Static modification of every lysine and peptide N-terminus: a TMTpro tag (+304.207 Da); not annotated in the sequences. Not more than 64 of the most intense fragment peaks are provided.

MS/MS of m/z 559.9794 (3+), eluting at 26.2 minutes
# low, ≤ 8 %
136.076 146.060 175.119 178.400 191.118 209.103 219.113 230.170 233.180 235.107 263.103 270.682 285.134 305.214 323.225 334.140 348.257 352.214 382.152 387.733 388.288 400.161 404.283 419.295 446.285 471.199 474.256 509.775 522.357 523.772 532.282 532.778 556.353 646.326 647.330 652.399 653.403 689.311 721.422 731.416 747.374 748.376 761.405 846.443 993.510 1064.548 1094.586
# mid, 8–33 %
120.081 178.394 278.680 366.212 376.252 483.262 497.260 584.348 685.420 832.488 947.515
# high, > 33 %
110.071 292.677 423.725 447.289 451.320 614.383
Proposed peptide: AAHFDFAYK [0.99]
Elemental formula: C68[13C]14H118N14[15N]4O19; Precursor mass error: -0.5 ppm; Share of listed intensity explained: 81%; Organism: Saccharomyces cerevisiae; Observed mass: 1676.916 Da; Stretches of unproven order: none
Peak identities: 423.725 = b5(2+), 447.289 = b2, 292.677 = b3(2+), 451.320 = y1, 614.383 = y2, 110.071 = immonium H, 120.081 = immonium F, 584.348 = b3, 685.420 = y3, 376.252 = b1, 832.488 = y4, 497.260 = b6(2+), 947.515 = y5, 366.212 = b4(2+), 556.353 = a3, 305.214 = cleaved tag, 136.076 = immonium Y, 532.778 = b7(2+), 263.103 = int FD, 846.443 = b5, 400.161 = int HFD, 235.107 = int AY, 1094.586 = y6, 348.257 = a1, 1064.548 = b7, 419.295 = a2, 191.118 = int FA-CO, 285.134 = int HF, 471.199 = int AHFD, 993.510 = b6, 334.140 = int DFA, 219.113 = int FA, 523.772 = b7-H2O(2+), 209.103 = int AH, 731.416 = b4

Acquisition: The sample was taken from Saccharomyces cerevisiae. Conditions of this sample: strain: W303; material: cells; genotype: wild type; medium: YEPD (yeast extract, peptone, glucose); method: TMT isobaric labelling. Proteolysis: trypsin. The spectra were recorded with HCD fragmentation.